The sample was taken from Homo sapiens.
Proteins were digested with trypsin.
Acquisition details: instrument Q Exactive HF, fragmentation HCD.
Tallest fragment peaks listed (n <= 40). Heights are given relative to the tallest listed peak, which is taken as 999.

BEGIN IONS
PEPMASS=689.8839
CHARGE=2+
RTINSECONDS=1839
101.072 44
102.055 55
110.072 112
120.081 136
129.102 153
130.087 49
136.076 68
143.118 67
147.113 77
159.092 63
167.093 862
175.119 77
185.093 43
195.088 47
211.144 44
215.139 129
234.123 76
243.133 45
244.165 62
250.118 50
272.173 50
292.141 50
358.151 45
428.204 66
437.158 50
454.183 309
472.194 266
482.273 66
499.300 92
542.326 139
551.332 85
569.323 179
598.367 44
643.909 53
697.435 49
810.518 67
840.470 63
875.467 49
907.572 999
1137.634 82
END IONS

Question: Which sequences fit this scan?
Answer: NYH[Carbamidomethyl]PIVVPGLGR [highly likely, 85%]

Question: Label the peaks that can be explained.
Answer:
110.072  imm H
136.076  imm Y
175.119  y1
211.144  int. PI
250.118  a2
292.141  int. H[Carbamidomethyl]P
358.151  int. YH[Carbamidomethyl]
454.183  b3-H2O
472.194  b3
482.273  y5-NH3
499.300  y5
551.332  y10^2+
598.367  y6
697.435  y7
810.518  y8
907.572  y9

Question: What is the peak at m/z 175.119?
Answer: At m/z 175.119: y1, corresponding to the last residue (R), charge 1+.

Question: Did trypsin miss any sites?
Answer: Count: 0.

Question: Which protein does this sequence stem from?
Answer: General transcription factor 3C polypeptide 1 (GTF3C1, Q12789), residues 778 to 789.